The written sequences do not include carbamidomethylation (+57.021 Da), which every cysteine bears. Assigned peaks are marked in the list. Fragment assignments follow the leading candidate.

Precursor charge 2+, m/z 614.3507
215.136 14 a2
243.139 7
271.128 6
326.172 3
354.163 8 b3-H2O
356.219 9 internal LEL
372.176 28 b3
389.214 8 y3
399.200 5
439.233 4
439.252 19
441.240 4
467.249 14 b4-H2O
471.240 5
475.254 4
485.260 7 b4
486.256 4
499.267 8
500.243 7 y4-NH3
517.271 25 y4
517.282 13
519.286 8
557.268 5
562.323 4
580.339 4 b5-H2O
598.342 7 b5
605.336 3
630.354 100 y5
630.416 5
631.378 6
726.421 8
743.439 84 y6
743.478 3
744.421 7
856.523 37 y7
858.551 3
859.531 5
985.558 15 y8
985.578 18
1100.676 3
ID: ELELLLQDVR
How sure: 0.99
Modifications: none
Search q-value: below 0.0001
Observed mass: 1226.687 Da
Residues whose order the peaks leave open: E1-L2, D8-R10

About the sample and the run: Organism of origin: Flavobacterium johnsoniae. Enzyme: trypsin. The instrument in this experiment was timsTOF Pro.